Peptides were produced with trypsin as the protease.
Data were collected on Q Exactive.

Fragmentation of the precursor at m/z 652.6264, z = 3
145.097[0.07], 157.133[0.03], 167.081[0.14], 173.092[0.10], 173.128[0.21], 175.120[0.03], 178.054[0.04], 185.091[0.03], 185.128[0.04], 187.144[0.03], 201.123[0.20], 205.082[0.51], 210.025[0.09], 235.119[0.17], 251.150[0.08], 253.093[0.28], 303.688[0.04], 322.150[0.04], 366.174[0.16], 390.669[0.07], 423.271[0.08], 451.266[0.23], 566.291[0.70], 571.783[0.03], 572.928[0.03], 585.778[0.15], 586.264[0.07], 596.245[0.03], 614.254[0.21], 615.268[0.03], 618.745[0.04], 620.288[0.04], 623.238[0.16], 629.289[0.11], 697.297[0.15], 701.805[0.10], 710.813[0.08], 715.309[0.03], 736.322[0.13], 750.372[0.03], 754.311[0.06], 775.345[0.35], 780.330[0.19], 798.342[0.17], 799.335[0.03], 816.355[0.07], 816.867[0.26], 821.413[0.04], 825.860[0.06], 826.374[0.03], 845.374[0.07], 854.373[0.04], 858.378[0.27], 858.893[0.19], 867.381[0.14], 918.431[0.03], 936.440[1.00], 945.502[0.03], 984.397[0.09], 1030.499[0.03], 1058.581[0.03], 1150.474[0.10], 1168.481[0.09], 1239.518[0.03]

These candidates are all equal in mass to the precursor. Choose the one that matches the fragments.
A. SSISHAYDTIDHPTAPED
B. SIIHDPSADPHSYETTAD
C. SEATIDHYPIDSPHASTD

B, peptide SIIHDPSADPHSYETTAD. Count the b and y ions that match: 1 for A, 11 for B and 0 for C.

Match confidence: almost certain
Fragment ions:
205.082	y_2+
201.123	b_2+
451.266	b_4+
566.291	b_5+
750.372	b_7+
821.413	b_8+
936.440	b_9+
585.778	b_11++
629.289	b_12++
775.345	b_14++
825.860	b_15++
918.431	b_9-H2O+
620.288	b_12-H2O++
816.867	b_15-H2O++
867.381	b_16-H2O++
173.128	a_2+
423.271	a_4+
145.097	internal TA-CO
167.081	internal PS-H2O
173.092	internal TA
185.091	internal PS
235.119	internal PH
251.150	internal IH
253.093	internal HD
322.150	internal PHS
366.174	internal IHD
614.254	internal PHSYE